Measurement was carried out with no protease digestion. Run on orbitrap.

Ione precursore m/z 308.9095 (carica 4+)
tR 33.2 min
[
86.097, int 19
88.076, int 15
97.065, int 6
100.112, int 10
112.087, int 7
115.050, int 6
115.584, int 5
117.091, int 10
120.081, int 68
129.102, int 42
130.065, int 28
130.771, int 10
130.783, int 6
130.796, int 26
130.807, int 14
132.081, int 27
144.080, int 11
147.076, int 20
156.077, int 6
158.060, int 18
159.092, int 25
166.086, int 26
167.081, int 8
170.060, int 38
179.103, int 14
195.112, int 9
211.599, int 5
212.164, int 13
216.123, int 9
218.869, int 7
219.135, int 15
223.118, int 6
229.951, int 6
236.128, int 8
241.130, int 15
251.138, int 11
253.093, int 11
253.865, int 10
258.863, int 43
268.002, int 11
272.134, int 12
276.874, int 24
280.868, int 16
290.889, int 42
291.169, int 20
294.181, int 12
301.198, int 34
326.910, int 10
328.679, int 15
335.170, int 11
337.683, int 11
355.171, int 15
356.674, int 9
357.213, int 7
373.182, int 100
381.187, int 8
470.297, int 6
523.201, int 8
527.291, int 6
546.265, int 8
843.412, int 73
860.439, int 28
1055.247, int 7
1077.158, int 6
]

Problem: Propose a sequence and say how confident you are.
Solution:
  TRDWKDHKF (high)

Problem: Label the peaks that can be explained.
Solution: 112.087 -> imm. R-NH3 | 120.081 -> imm. F | 159.092 -> imm. W | 166.086 -> y1 | 216.123 -> y3(2+) | 241.130 -> b2-NH3 | 294.181 -> y2 | 328.679 -> y5-H2O(2+) | 337.683 -> y5(2+) | 355.171 -> b3-H2O | 373.182 -> b3 | 381.187 -> int. KDH | 546.265 -> y4 | 843.412 -> y6-NH3 | 860.439 -> y6

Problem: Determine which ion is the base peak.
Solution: That peak, m/z 373.182, is b3: the first 3 residues (TRD), charge 1+.

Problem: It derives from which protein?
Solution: Low affinity immunoglobulin gamma Fc region receptor III-A (FCGR3A, P08637), residues 237 to 245.

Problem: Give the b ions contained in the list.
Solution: b3.

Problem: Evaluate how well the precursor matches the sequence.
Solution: The theoretical value, m/z 308.9097, yields a relative error of -0.7 ppm.